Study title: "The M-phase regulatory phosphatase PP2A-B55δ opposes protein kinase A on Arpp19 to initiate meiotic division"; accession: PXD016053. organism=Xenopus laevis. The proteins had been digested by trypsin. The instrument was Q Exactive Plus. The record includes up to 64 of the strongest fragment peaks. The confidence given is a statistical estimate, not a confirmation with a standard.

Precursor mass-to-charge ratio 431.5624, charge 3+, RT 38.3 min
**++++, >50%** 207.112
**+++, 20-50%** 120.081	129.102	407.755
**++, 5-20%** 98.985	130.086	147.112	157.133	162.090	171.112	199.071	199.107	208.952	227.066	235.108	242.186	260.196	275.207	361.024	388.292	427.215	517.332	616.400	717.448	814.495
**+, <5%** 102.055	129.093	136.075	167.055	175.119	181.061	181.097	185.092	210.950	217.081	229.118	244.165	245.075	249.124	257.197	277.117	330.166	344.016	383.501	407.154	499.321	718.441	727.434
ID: SFEDPTVELKK [confident]
PTMs: none; Bonds covered: 8 of 10; Species: Xenopus laevis; Residues whose order the peaks leave open: S1-F2, E3-D4
Assigned peaks:
ion	m/z
y1	147.11
y2	275.21
y3	388.29
y4	517.33
y5	616.40
y6	717.45
y7	814.50
y7 2+	407.76
b2	235.11
y1-H2O	129.10
y1-NH3	130.09
y2-H2O	257.20
y4-H2O	499.32
a2	207.11
internal PT-CO	171.11
internal PT-H2O	181.10
internal PT	199.11
internal ED-CO	217.08
internal ED-H2O	227.07
internal VE	229.12
internal LK	242.19
internal ED	245.08
internal FE-CO	249.12
internal FE	277.12
internal TVE	330.17
internal PTVE	427.22
imm(E)	102.06
imm(F)	120.08